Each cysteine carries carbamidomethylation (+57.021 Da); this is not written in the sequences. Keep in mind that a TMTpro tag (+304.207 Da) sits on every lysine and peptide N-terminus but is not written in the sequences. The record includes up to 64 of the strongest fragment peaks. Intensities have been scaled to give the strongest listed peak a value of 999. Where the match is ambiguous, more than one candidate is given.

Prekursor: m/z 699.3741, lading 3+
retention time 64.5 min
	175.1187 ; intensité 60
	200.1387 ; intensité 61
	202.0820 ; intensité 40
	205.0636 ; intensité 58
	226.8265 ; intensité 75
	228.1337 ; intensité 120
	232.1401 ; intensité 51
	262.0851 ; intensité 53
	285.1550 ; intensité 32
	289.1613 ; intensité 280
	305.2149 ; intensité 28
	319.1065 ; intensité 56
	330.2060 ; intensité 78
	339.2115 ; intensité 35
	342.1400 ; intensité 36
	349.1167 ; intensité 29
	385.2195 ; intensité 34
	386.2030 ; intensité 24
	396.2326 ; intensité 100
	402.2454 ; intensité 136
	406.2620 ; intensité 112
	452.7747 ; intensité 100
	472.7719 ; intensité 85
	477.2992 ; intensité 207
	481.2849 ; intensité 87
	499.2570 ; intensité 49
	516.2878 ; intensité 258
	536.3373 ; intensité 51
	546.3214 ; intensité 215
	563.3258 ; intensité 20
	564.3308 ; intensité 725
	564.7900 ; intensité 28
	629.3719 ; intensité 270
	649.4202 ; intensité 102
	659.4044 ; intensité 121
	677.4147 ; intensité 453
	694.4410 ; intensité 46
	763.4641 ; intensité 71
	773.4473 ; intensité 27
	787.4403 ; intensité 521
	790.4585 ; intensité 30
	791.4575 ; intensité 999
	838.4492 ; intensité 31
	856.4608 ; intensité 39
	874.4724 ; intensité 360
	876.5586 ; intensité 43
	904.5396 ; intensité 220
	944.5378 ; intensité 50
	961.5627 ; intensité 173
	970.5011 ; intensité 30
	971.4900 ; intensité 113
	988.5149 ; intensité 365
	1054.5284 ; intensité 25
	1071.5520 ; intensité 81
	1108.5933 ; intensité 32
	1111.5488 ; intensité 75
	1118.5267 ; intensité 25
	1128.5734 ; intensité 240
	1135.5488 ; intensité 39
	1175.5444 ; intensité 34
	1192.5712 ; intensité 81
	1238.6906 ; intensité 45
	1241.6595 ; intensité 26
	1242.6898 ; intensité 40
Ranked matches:
1. TASINLGM(ox)NSSALNIGGR (99%)
Elemental formula: C80[13C]7H151N25[15N]2O30S
Bonds covered: 16 of 17
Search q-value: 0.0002
Source protein: Outer membrane protein beta-barrel domain-containing protein (Bd3340, Q6MI35)
Residues: 29-46
Taxon: Bdellovibrio bacteriovorus
Peak labels: 175.1187 (y1) | 200.1387 (internal IN-28) | 202.0820 (internal NS) | 205.0636 (internal GM(ox)) | 228.1337 (internal IN) | 232.1401 (y2) | 262.0851 (internal M(ox)N) | 285.1550 (internal NLG) | 289.1613 (y3) | 305.2149 (intact tag) | 319.1065 (internal GM(ox)N) | 349.1167 (internal M(ox)NS) | 385.2195 (y4-17) | 386.2030 (internal ASIN) | 402.2454 (y4) | 406.2620 (b1) | 477.2992 (b2) | 499.2570 (y5-17) | 516.2878 (y5) | 536.3373 (a3) | 546.3214 (b3-18) | 564.3308 (b3) | 629.3719 (y6) | 649.4202 (a4) | 659.4044 (b4-18) | 677.4147 (b4) | 763.4641 (a5) | 773.4473 (b5-18) | 787.4403 (y8) | 791.4575 (b5) | 856.4608 (y9-18) | 874.4724 (y9) | 904.5396 (b6) | 944.5378 (b7-17) | 961.5627 (b7) | 970.5011 (y10-18) | 971.4900 (y10-17) | 988.5149 (y10) | 1071.5520 (y11-64) | 1108.5933 (b8) | 1118.5267 (y11-17) | 1128.5734 (y12-64) | 1135.5488 (y11) | 1175.5444 (y12-17) | 1192.5712 (y12) | 1241.6595 (y13-64)

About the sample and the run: The sample was obtained from Bdellovibrio bacteriovorus HD100. Experimental condition: strain: HD100 and K-12 MG1655; material: cell pellet; genotype: wild type; medium: Ca/HEPES buffer. The enzyme used for digestion was trypsin. Instrument: Orbitrap Fusion Lumos.